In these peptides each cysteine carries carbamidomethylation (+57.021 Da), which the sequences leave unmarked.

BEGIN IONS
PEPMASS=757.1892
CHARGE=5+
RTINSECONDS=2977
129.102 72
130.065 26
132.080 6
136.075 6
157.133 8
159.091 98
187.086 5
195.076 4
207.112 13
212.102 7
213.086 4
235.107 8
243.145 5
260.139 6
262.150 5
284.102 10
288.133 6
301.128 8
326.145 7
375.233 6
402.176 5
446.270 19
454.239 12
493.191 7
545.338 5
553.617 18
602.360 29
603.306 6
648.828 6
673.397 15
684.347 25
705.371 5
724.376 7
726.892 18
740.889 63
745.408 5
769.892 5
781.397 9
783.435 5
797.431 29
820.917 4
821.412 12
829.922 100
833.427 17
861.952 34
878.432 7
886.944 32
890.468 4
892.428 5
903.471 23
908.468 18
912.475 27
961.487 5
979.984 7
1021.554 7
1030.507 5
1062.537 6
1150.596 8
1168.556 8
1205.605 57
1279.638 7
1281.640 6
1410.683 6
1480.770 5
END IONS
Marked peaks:
157.133 → a2
159.091 → Imm-W
212.102 → int. NP
213.086 → int. PD
243.145 → int. NK
260.139 → int. TW-CO
262.150 → y2
288.133 → int. TW
301.128 → int. WN
326.145 → int. NPN
375.233 → y3
402.176 → int. TWN
446.270 → y4
454.239 → int. PNNK
545.338 → y5
553.617 → y15+++
602.360 → y6
603.306 → y11++
673.397 → y7
684.347 → b13++
724.376 → y13++
740.889 → b14++
781.397 → y14++
797.431 → b15++
820.917 → y15-H2O++
821.412 → y15-NH3++
829.922 → y15++
833.427 → y8
861.952 → b16++
878.432 → y16-NH3++
886.944 → y16++
903.471 → b17-H2O++
912.475 → b17++
961.487 → y9
979.984 → y17++
1030.507 → y18++
1062.537 → b19++
1205.605 → y11
1480.770 → b14
Peptide: ALKPDNRIESEGGLIETWNPNNKPFQCAGVALSR (near certain, 99%)
PTMs: only the fixed ones
Precursor error: +2.4 ppm
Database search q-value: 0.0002
Source protein: Glycinin G1 (GY1, P04776)
Protein positions: 38-71
Protein's organism: Glycine max
Neutral mass: 3780.910 Da
Specificity: one end was not made by the enzyme
Residues whose order the peaks leave open: A1-G13, N22-K23, P24-F25, S33-R34

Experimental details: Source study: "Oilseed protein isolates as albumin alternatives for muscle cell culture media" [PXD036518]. Protease for the digest: trypsin. Acquisition details: instrument Orbitrap Exploris 480, fragmentation HCD.